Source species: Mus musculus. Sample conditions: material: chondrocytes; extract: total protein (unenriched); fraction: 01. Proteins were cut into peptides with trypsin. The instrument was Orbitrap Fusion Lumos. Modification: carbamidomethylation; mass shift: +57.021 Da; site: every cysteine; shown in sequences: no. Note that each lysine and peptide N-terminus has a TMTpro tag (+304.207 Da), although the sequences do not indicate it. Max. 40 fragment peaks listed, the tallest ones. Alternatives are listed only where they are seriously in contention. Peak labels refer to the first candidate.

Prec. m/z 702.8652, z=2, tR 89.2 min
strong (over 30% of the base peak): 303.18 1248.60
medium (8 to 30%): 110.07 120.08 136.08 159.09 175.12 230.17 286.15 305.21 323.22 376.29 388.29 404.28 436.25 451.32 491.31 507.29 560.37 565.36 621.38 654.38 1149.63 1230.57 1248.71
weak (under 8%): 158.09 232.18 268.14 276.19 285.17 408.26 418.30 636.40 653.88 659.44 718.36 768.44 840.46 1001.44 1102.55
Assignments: y1 at 175.12 | y2 at 303.18 | y7 at 1001.44 | b1 at 404.28 | b2 at 491.31 | b3 at 654.38 | b4 at 840.46 | b6 at 1102.55 | y1-NH3 at 158.09 | y2-H2O at 285.17 | y2-NH3 at 286.15 | a1 at 376.29 | imm F at 120.08 | imm Y at 136.08 | imm W at 159.09 | cleaved tag at 305.21
Rank 1: VSYWFDQR
Match probability: 99%
Modified residues: only the fixed ones; Chemical formula: C60[13C]7H94N14[15N]2O17; Calculated monoisotopic mass: 1403.7158 Da; Precursor mass error: +0.0 ppm; Share of listed intensity explained: 44%; Backbone bonds with an ion: 6 of 7; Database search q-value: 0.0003; Order not fixed by the main ion series: F5-D6